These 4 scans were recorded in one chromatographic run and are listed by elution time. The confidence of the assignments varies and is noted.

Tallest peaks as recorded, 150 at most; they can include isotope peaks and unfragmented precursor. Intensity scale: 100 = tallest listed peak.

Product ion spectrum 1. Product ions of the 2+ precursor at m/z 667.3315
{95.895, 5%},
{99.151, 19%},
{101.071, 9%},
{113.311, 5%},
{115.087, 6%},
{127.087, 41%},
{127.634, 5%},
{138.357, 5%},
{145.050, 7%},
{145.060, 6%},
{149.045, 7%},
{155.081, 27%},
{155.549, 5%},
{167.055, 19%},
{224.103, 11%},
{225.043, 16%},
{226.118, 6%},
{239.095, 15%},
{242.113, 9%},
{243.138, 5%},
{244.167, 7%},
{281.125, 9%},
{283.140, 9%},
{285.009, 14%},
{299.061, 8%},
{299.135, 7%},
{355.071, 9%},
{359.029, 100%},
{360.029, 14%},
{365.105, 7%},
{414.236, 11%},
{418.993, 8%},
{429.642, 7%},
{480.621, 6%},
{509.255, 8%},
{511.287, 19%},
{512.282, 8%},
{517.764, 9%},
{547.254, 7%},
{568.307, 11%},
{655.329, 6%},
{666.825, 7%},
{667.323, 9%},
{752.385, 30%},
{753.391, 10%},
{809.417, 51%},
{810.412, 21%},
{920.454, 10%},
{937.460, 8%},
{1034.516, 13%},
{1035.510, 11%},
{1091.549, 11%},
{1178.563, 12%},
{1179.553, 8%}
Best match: no confident match
Observed mass: 1332.648 Da

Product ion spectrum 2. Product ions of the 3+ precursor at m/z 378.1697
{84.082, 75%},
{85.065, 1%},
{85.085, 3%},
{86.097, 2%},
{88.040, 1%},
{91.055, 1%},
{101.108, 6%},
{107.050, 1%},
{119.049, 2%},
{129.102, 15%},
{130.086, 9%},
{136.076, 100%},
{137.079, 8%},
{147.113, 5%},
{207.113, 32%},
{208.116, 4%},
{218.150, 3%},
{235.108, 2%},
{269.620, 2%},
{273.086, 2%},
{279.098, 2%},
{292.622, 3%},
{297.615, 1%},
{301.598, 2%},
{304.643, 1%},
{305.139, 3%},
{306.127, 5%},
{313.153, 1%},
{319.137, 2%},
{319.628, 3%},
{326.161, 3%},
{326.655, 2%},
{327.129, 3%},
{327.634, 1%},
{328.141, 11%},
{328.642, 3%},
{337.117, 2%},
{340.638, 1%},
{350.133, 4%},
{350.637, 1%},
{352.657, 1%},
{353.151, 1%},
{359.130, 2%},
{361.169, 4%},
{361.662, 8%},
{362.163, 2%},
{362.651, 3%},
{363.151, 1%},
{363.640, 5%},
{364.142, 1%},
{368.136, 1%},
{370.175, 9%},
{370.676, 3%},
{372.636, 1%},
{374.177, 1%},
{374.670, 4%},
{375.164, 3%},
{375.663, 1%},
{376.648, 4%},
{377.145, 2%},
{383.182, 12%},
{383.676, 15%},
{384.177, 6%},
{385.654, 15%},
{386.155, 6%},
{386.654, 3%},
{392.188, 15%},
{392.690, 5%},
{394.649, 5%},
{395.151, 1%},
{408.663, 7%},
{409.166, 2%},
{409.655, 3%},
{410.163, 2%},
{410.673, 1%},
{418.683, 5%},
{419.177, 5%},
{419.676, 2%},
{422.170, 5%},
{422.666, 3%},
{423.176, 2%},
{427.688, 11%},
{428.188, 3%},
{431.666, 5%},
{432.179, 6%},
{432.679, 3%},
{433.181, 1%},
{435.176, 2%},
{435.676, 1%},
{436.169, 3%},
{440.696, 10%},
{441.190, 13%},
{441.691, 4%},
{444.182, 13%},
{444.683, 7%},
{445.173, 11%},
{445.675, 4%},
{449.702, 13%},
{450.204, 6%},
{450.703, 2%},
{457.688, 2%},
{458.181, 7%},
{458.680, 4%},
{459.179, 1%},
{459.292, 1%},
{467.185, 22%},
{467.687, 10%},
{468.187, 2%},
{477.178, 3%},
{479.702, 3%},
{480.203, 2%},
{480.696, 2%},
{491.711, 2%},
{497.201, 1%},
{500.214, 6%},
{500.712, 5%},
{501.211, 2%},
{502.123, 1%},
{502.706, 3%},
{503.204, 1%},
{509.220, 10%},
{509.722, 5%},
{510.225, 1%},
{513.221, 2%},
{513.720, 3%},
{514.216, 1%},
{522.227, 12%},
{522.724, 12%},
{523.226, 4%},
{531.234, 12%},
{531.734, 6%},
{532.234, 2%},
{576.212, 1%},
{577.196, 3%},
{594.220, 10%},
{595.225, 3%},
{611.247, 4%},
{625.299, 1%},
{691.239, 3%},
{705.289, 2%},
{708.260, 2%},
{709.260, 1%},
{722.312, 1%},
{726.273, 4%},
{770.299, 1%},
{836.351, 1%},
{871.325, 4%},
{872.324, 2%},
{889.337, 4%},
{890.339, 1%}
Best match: no peptide assigned
Observed mass: 1131.487 Da

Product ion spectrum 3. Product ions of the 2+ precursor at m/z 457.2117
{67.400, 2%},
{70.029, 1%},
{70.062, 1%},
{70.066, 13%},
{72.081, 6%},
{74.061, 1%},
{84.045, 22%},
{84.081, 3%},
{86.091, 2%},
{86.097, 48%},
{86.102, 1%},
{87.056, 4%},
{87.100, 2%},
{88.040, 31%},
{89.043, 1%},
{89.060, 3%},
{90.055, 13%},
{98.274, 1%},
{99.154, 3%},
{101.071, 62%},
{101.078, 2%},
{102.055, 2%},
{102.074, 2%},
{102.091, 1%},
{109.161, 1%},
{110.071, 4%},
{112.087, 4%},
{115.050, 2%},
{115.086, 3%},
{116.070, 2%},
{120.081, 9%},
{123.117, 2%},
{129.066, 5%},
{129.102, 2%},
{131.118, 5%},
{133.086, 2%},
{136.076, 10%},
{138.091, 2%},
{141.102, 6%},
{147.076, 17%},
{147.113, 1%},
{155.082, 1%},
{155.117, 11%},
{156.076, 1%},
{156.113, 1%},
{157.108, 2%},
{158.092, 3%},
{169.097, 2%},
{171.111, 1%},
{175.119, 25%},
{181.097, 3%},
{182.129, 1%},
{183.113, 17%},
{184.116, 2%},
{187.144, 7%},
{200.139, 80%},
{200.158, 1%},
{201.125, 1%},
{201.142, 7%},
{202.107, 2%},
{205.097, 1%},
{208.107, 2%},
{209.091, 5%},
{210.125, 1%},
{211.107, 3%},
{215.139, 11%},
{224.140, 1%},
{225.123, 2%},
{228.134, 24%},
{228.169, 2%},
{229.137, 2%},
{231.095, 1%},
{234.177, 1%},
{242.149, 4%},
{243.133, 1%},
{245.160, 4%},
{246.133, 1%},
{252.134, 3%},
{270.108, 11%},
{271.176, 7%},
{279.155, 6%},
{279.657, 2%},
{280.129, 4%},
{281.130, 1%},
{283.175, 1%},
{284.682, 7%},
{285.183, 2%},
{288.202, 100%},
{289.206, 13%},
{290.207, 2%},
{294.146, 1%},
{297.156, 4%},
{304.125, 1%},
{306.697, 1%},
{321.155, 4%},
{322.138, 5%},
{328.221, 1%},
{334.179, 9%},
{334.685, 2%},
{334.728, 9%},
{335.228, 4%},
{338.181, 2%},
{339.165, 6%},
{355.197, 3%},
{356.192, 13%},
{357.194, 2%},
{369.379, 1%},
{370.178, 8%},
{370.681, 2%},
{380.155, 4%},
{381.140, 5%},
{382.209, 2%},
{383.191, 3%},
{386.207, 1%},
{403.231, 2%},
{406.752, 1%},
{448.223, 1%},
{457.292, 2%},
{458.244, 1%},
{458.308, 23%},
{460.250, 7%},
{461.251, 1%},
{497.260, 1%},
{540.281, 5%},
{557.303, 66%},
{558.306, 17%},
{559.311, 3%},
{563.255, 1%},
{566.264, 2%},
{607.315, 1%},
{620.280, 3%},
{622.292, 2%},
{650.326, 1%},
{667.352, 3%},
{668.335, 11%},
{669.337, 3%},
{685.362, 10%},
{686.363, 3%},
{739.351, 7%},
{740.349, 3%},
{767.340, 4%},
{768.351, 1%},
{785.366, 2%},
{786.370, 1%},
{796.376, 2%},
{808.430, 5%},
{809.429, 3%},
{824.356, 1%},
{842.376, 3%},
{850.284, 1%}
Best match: AGYRDGFGA - 0.80
Observed mass: 912.409 Da
Annotation: 101.071 a2; 88.040 imm(D); 147.076 y2; 90.055 y1; 136.076 imm(Y); 120.081 imm(F); 739.351 a7; 129.066 b2; 112.087 imm(R-NH3); 767.340 b7; 842.376 y8; 620.280 b6; 740.349 a7 M+1; 102.074 a2 M+1; 785.366 y7; 796.376 a8; 622.292 y6; 824.356 b8; 563.255 b5; 89.043 imm(D) M+1; 294.146 y3; 786.370 y7 M+1; 448.223 b4

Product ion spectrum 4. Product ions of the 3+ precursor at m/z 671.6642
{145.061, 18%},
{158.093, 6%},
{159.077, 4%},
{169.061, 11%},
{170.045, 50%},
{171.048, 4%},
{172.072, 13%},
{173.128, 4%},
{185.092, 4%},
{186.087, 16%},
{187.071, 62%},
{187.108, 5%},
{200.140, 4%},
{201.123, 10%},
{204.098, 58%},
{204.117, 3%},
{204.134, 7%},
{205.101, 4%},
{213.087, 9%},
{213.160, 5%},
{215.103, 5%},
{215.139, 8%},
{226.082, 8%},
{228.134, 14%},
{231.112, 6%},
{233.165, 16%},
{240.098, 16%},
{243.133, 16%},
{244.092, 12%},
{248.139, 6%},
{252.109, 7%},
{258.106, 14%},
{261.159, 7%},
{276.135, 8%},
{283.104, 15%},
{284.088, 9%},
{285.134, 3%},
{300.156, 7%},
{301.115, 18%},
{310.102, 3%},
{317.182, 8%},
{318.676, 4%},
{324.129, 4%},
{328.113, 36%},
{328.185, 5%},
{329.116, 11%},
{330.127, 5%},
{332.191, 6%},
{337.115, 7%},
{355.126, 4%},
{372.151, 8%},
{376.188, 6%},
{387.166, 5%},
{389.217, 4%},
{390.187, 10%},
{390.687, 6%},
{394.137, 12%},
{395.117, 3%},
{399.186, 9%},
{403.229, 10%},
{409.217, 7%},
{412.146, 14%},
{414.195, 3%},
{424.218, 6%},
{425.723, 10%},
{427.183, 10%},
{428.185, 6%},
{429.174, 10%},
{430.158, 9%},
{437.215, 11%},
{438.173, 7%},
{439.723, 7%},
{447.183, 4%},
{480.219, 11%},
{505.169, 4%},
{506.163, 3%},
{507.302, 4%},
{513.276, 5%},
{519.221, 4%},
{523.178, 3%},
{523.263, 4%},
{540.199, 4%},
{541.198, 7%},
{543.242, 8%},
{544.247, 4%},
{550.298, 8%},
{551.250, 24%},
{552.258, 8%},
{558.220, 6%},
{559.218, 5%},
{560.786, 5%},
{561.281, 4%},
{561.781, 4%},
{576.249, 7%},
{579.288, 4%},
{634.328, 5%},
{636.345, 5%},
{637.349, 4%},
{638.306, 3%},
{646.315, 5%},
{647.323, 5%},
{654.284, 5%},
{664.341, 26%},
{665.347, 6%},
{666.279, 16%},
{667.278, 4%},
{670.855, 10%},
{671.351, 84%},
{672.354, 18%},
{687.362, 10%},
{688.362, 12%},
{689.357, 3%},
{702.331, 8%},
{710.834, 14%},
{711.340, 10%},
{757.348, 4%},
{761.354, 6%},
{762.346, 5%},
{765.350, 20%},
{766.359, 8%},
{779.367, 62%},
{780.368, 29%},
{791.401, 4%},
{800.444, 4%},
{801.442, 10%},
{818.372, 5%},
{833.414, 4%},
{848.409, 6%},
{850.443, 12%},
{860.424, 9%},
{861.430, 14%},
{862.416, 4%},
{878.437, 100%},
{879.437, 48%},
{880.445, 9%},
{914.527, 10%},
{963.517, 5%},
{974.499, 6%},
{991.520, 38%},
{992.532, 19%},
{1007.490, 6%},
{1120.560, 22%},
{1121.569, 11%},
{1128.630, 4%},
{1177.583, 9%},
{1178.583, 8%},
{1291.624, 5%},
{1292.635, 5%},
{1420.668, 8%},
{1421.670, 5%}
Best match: no reliable match
Observed mass: 2011.971 Da

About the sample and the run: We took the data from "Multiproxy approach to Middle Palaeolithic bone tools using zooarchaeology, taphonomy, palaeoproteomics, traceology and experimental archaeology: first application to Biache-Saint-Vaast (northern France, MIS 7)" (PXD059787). Middle Palaeolithic bone tools from an archaeological site in northern France were studied with a combined zooarchaeological, taphonomic, palaeoproteomic, use-wear and experimental approach. Palaeoproteomics was used to identify the animal taxa (bovids, rhinoceroses, cervids) chosen as raw material for the tools. Each run is one archaeological bone specimen. For digestion, trypsin was used. Fragmentation mode: HCD.